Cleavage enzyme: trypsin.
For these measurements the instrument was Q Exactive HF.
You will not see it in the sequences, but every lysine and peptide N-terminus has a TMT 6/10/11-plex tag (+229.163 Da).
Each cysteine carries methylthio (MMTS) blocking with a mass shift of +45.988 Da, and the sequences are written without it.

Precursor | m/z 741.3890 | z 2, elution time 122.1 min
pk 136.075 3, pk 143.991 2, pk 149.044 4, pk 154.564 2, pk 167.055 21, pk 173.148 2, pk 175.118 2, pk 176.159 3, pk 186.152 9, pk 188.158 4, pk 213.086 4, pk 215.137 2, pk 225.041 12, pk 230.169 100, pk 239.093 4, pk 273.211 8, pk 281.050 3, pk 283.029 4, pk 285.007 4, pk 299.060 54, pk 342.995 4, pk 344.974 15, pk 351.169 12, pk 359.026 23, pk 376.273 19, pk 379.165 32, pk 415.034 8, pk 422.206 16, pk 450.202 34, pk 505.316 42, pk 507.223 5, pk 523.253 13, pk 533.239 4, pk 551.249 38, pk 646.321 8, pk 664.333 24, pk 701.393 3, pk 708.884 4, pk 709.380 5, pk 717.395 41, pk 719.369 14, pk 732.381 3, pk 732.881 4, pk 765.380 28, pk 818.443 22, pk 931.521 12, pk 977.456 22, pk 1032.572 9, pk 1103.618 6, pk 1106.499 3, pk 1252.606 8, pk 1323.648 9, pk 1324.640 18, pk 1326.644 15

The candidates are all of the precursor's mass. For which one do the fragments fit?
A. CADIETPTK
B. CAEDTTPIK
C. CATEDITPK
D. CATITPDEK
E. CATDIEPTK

Candidate D, CATITPDEK. A count of matched b and y ions gives 6 for A, 6 for B, 8 for C, 14 for D and 8 for E.

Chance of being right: 99%
Fragment ions: tag ion at 230.169 | y_2 at 505.316 | y_4 at 717.395 | b_3 at 551.249 | b_2 at 450.202 | b_1 at 379.165 | b_5 at 765.380 | b_4 at 664.333 | y_5 at 818.443 | b_7 at 977.456 | y_1 at 376.273 | a_2 at 422.206 | a_3 at 523.253 | a_1 at 351.169 | y_6 at 931.521 | y_7 at 1032.572 | b_4-H2O at 646.321 | y_8 at 1103.618 | b_3-H2O at 533.239 | parent-H2O^2+i at 732.881 | internal PD at 213.086 | b_8 at 1106.499 | parent-H2O^2 at 732.381 | internal TI at 215.137